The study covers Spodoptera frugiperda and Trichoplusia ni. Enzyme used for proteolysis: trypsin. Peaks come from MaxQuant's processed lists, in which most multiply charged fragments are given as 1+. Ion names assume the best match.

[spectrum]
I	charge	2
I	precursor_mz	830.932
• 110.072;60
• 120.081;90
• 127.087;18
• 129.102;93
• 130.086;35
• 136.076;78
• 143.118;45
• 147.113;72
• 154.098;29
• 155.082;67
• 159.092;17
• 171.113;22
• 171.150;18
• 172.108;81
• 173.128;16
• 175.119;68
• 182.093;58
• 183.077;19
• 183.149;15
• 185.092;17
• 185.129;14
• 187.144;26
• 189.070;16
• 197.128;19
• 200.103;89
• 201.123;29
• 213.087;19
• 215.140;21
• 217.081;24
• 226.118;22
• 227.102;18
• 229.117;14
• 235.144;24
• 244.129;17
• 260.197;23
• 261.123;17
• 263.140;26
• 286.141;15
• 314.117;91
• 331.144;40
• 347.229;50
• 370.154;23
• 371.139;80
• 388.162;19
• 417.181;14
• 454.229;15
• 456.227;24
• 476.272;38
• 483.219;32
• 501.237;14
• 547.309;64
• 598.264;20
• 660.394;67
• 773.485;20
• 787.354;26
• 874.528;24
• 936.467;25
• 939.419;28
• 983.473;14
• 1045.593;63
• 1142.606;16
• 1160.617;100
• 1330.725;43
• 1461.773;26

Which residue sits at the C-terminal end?
Lysine, i.e. K.

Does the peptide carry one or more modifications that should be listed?
No reportable modification.

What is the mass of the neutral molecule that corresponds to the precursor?
With 1.00728 as the proton mass, (m/z − 1.00728) × 2 = 1659.849 Da.

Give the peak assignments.
mz,ion
147.113,y1 +K
260.197,y2 +L
347.229,y3 +S
476.272,y4 +E
547.309,y5 +A
660.394,y6 +L
773.485,y7 +I
874.528,y8 +T
1045.593,y10 +GN
1160.617,y11 +D
1330.725,y13 +GI
1461.773,y14 +M
200.103,b2 +QA
331.144,b3 +M
388.162,b4 +G
129.102,y1-H2O
130.086,y1-NH3
1142.606,y11-H2O
182.093,b2-H2O
183.077,b2-NH3
314.117,b3-NH3
370.154,b4-H2O
371.139,b4-NH3
598.264,b6-H2O
172.108,a2
143.118,int(GI-CO)
171.113,int(GI)
173.128,int(SL-CO)
185.129,int(LA)
187.144,int(TI-CO)
189.070,int(MG)
197.128,int(TI-H2O)
201.123,int(SL)
215.140,int(TI)
217.081,int(ES)
229.117,int(ID)
286.141,int(GID)
417.181,int(MGID)

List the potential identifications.
QAMGIDGNTILAESLK
Confidence in the match: confident, 99%